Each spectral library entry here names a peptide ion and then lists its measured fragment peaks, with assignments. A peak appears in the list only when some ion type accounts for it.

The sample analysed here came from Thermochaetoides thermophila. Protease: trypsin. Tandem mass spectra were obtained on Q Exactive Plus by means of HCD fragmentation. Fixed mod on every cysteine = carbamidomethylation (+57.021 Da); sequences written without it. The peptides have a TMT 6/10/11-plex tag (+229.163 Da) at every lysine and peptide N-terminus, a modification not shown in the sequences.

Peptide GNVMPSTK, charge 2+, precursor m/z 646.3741
661.407 : 100 "y4+"; 631.342 : 70 "b4+"; 500.301 : 49 "b3+"; 230.170 : 44 "whole tag"
792.447 : 36 "y5+"; 401.234 : 27 "b2+"; 472.307 : 25 "a3+"; 637.863 : 21 "precursor-NH3++"
376.275 : 19 "y1+"; 603.348 : 12 "a4+"; 891.516 : 10 "y6+"; 287.191 : 10 "b1+"
477.321 : 8 "y2+"; 637.369 : 8 "precursor-H2O++"; 815.425 : 7 "b6+"; 916.472 : 6 "b7+"
1005.559 : 6 "y7+"; 373.239 : 5 "a2+"
Assignment confidence: 0.99

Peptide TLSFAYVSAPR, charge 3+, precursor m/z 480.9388
430.239 : 100 "y4+"; 749.438 : 79 "b5+"; 136.075 : 67 "immonium Y"; 678.401 : 61 "b4+"
529.308 : 52 "y5+"; 531.333 : 46 "b3+"; 692.371 : 35 "y6+"; 255.144 : 30 "y2-NH3+"
120.080 : 26 "immonium F"; 912.501 : 19 "b6+"; 513.322 : 18 "b3-H2O+"; 650.406 : 15 "a4+"
660.391 : 14 "b4-H2O+"; 444.300 : 11 "b2+"; 343.208 : 10 "y3+"; 235.143 : 10 "int YV-CO"
721.444 : 10 "a5+"; 763.408 : 9 "y7+"; 272.171 : 9 "y2+"; 175.118 : 7 "y1+"
884.506 : 7 "a6+"; 331.217 : 6 "b1+"; 207.112 : 5 "y4-NH3++"; 230.169 : 3 "whole tag"
503.337 : 3 "a3+"; 326.181 : 3 "y3-NH3+"; 263.138 : 2 "int YV"; 511.297 : 2 "y5-H2O+"
158.092 : 2 "y1-NH3+"; 235.107 : 2 "int SF"; 416.306 : 2 "a2+"; 112.087 : 1 "immonium R-NH3"
731.424 : 1 "b5-H2O+"; 412.229 : 1 "y4-H2O+"; 187.107 : 1 "int VS"; 674.363 : 1 "y6-H2O+"
Assignment confidence: 0.99